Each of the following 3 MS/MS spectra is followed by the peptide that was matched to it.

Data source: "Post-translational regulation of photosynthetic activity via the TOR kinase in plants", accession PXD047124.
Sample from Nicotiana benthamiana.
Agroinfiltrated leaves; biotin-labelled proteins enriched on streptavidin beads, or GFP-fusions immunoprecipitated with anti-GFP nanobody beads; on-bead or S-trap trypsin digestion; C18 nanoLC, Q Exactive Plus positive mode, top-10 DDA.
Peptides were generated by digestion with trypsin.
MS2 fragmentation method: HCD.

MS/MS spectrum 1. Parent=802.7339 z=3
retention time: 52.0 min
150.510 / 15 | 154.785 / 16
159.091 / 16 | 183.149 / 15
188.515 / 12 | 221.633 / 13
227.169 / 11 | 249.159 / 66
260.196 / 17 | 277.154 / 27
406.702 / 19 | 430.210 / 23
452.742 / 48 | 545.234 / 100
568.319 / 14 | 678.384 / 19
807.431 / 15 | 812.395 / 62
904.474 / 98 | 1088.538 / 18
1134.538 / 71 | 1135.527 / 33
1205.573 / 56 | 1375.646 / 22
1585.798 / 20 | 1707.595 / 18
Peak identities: 221.633 y4-H2O++; 249.159 a2+; 260.196 y2+; 277.154 b2+; 430.210 int PGGAF; 452.742 y8++; 545.234 int PGGAFD; 678.384 y6+; 807.431 y7+; 904.474 y8+; 1088.538 b11+; 1134.538 y10+; 1205.573 y11+; 1585.798 y15+
Candidate: IYPGGAFDPLGLADDPEAFAELK, 0.90

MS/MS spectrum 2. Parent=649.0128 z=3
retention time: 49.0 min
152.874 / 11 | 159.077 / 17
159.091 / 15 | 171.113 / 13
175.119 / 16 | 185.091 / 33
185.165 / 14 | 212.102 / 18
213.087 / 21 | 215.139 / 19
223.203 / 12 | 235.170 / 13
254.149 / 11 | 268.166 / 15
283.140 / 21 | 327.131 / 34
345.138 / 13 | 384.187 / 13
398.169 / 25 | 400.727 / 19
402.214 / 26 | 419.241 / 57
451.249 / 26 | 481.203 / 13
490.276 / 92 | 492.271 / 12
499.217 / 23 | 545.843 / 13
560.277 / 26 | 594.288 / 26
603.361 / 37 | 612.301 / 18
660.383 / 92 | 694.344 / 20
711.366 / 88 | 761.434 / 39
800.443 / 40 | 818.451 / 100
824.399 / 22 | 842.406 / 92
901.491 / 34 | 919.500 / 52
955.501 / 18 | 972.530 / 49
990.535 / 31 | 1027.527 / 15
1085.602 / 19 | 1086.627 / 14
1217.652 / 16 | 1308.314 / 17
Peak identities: 159.077 int TG; 171.113 int GI; 175.119 y1+; 185.091 a2+; 212.102 int PN; 213.087 b2+; 215.139 int TI; 283.140 int PNA; 327.131 b3+; 384.187 int PNAT; 398.169 b4+; 400.727 y8-H2O++; 402.214 y3-NH3+; 419.241 y3+; 451.249 y9-H2O++; 481.203 b5-H2O+; 490.276 y4+; 499.217 b5+; 594.288 b6-H2O+; 603.361 y5+; 612.301 b6+; 660.383 y6+; 694.344 b7-NH3+; 711.366 b7+; 761.434 y7+; 800.443 y8-H2O+; 818.451 y8+; 824.399 b8-H2O+; 842.406 b8+; 901.491 y9-H2O+; 919.500 y9+; 955.501 b9+; 972.530 y10-H2O+; 990.535 y10+; 1085.602 y11-H2O+; 1217.652 y12-NH3+
Candidate: DPNATIVMLATGTGIAPFR, 0.99

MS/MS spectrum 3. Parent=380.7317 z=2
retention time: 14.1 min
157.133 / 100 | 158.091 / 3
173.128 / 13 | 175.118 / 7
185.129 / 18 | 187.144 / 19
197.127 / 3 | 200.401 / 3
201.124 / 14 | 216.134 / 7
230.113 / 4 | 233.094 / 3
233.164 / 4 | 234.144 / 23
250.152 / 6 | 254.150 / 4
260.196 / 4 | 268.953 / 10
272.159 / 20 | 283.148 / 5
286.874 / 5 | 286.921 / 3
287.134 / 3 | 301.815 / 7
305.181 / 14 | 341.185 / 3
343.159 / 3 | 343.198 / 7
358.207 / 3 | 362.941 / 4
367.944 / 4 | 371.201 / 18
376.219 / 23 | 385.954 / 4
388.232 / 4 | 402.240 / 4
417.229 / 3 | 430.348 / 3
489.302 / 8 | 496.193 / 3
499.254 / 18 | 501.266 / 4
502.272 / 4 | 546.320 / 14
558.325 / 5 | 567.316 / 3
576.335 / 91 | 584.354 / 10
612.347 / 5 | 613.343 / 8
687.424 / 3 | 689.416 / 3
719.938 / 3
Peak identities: 157.133 a2+; 173.128 int IS-CO; 185.129 b2+; 201.124 int IS; 216.134 y2-H2O+; 230.113 int AAS; 234.144 y2+; 254.150 b3-H2O+; 272.159 b3+; 305.181 y3+; 343.198 int SLAA; 358.207 y4-H2O+; 376.219 y4+; 489.302 y5+; 558.325 y6-H2O+; 576.335 y6+; 689.416 y7+
Candidate: AISLAASK, 0.99